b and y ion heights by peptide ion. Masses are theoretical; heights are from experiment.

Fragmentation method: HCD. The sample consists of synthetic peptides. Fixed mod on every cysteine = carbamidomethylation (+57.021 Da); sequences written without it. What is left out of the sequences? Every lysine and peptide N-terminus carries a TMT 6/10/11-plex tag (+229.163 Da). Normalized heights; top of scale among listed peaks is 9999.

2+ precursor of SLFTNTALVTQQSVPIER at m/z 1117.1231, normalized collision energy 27
514.298/9999 <y_4>
1057.564/3332 <y_9>
1077.614/3332 <b_8>
1176.683/3332 <b_9>

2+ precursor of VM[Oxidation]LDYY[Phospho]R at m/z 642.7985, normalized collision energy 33
581.212/9999 <y_3>
704.385/4099 <b_4>
329.239/3798 <b_1>
175.119/3501 <y_1>
867.448/1300 <b_5>
809.323/1000 <y_5>
956.358/900 <y_6>
476.274/800 <b_2>
696.239/800 <y_4>
1110.478/800 <b_6>
589.358/400 <b_3>
418.149/300 <y_2>

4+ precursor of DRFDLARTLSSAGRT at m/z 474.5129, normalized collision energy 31
474.765/9999 <y_9(2+)>
474.261/1100 <b_6(2+)>
382.200/500 <b_4(2+)>
566.825/500 <y_11(2+)>
491.257/200 <y_5>
578.289/200 <y_6>
251.153/100 <b_2(2+)>
404.225/100 <y_4>
510.283/100 <y_10(2+)>
517.618/100 <y_14(3+)>

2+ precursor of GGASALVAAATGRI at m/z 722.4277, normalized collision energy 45
686.403/9999 <b_6>
573.319/9901 <b_5>
502.282/4099 <b_4>
344.213/2900 <b_2>
785.472/2900 <b_7>
415.250/2199 <b_3>
287.192/1800 <b_1>
856.509/1800 <b_8>
345.224/1000 <y_3>
659.383/900 <y_7>
758.452/900 <y_8>
927.546/700 <b_9>
288.203/600 <y_2>
446.272/500 <y_4>
517.309/500 <y_5>
588.346/500 <y_6>
656.880/400 <b_13(2+)>
1157.664/400 <y_13>
871.536/300 <y_9>
1029.605/300 <y_11>
132.102/200 <y_1>
942.573/200 <y_10>
998.583/200 <b_10>
1100.642/100 <y_12>

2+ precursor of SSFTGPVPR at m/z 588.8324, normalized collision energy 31
709.372/9999 <b_5>
905.493/7904 <b_7>
272.172/4838 <y_2>
175.119/3547 <y_1>
317.202/3064 <b_1>
551.303/2580 <b_3>
652.350/2580 <b_4>
860.462/2419 <y_8>
404.234/2258 <b_2>
525.314/2258 <y_5>
626.362/1774 <y_6>
806.425/1290 <b_6>
468.293/1129 <y_4>
773.430/1129 <y_7>
371.240/161 <y_3>

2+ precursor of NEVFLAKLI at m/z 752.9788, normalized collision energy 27
687.431/9999 <b_8(2+)>
630.889/7597 <b_7(2+)>
473.256/4099 <b_2>
572.324/3798 <b_3>
933.633/2300 <y_6>
673.481/1999 <y_4>
719.393/1899 <b_4>
344.213/1700 <b_1>
832.477/1700 <b_5>
1032.702/1700 <y_7>
602.444/1600 <y_3>
786.565/1600 <y_5>
903.514/1000 <b_6>
1161.745/800 <y_8>

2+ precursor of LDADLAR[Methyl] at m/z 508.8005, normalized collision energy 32
644.345/9999 <b_4>
373.256/8500 <y_3>
189.135/5000 <y_1>
828.466/3401 <b_6>
757.429/3300 <b_5>
458.281/3100 <b_2>
559.320/3100 <y_5>
674.347/1600 <y_6>
343.254/1100 <b_1>
529.318/500 <b_3>
488.283/300 <y_4>
260.172/200 <y_2>

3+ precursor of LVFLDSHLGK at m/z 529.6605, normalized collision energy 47
433.297/9999 <y_2>
343.254/8398 <b_1>
442.323/7402 <b_2>
546.381/4699 <y_3>
589.391/4499 <b_3>
817.502/3999 <b_5>
376.276/1700 <y_1>
702.475/1000 <b_4>
904.534/800 <b_6>
342.224/400 <y_4(2+)>
683.440/200 <y_4>
770.472/100 <y_5>
885.499/100 <y_6>

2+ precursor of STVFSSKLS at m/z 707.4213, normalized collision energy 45
418.250/9999 <b_2>
517.318/6699 <b_3>
317.202/4399 <b_1>
664.387/4299 <b_4>
751.419/2700 <b_5>
750.456/2400 <y_5>
663.424/2199 <y_4>
838.451/1899 <b_6>
897.524/1800 <y_6>
576.392/1500 <y_3>
598.358/800 <b_7(2+)>
332.216/300 <y_4(2+)>